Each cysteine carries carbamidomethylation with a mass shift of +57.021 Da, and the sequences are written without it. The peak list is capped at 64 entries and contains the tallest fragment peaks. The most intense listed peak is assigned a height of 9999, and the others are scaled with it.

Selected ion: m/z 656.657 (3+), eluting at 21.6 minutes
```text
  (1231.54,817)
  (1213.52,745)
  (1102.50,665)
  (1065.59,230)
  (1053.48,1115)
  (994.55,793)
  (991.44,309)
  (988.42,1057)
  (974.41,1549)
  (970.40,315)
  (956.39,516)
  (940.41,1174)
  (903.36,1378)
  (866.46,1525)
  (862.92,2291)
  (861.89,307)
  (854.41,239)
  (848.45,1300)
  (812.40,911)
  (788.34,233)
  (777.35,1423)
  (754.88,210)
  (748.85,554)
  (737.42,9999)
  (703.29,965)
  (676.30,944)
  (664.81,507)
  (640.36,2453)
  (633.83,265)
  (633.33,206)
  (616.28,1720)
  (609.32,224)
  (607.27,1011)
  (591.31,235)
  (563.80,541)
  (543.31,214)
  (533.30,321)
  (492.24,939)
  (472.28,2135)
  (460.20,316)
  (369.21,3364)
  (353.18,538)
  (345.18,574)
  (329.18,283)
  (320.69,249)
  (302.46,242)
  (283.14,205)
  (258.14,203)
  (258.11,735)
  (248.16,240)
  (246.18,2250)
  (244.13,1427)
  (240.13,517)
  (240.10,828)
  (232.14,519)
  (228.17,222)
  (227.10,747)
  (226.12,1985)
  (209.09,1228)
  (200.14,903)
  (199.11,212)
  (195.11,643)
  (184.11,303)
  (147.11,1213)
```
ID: DKTDQDAEAKEPPAPEVK
Confidence: 0.99
Modifications: none
Chemical formula: C83H134N22O33
Explained intensity: 80%
Cleavages seen: 13 of 17
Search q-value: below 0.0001
Source protein: 97 kDa heat shock protein (A0A7M7H8Q3)
Protein positions: 530-547
Organism: Nasonia vitripennis
Neutral mass: 1966.949 Da
Order taken from the database: D1-K2, Q5-D6, A7-E8, P15-E16
Peak annotations: 147.11 [y1] | 246.18 [y2] | 472.28 [y4] | 543.31 [y5] | 640.36 [y6] | 320.69 [y6(2+)] | 737.42 [y7] | 369.21 [y7(2+)] | 866.46 [y8] | 994.55 [y9] | 1065.59 [y10] | 533.30 [y10(2+)] | 633.33 [y12(2+)] | 754.88 [y14(2+)] | 812.40 [y15(2+)] | 862.92 [y16(2+)] | 244.13 [b2] | 345.18 [b3] | 460.20 [b4] | 703.29 [b6] | 903.36 [b8] | 974.41 [b9] | 1102.50 [b10] | 1231.54 [b11] | 616.28 [b11(2+)] | 664.81 [b12(2+)] | 748.85 [b14(2+)] | 861.89 [b16(2+)] | 228.17 [y2-H2O] | 848.45 [y8-H2O] | 854.41 [y16-NH3(2+)] | 226.12 [b2-H2O] | 227.10 [b2-NH3] | 956.39 [b9-H2O] | 1213.52 [b11-H2O] | 607.27 [b11-H2O(2+)] | 195.11 [int. PP] | 200.14 [int. AK] | 240.13 [int. KE-H2O] | 258.14 [int. KE] | 329.18 [int. EAK] | 492.24 [int. PPAPE] | 591.31 [int. PPAPEV] | 633.83 [y12(2+) 13C]

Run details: Sample: Nasonia vitripennis. The digest was prepared with trypsin. Measured on Q Exactive HF.